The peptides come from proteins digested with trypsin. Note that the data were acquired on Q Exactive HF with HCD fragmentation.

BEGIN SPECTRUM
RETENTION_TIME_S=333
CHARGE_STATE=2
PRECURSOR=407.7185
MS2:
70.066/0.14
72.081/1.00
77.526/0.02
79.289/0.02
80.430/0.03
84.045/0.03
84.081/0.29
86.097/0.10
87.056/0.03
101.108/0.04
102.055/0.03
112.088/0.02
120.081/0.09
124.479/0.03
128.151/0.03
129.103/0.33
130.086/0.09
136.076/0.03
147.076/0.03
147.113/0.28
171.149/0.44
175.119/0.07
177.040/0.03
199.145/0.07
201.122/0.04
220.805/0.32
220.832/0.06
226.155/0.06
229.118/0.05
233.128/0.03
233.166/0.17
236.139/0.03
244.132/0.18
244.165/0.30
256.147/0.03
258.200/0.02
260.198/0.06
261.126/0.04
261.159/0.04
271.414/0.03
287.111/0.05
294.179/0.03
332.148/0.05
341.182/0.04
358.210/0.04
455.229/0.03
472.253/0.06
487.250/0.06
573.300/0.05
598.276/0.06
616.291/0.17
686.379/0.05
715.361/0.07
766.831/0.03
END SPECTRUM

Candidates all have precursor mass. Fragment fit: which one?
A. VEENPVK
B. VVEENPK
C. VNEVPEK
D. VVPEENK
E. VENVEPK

Candidate B. Totals of matched b and y ions: 3 for A, 8 for B, 2 for C, 5 for D and 4 for E.

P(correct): 0.99
Ion assignments:
147.113: y1
244.165: y2
358.210: y3
487.250: y4
244.132: y4(2+)
616.291: y5
715.361: y6
199.145: b2
129.103: y1-H2O
130.086: y1-NH3
226.155: y2-H2O
341.182: y3-NH3
598.276: y5-H2O
171.149: a2
201.122: int. VE-CO
229.118: int. VE
70.066: Imm-P
72.081: Imm-V
84.045: Imm-E-H2O
84.081: Imm-K-NH3
87.056: Imm-N
101.108: Imm-K
102.055: Imm-E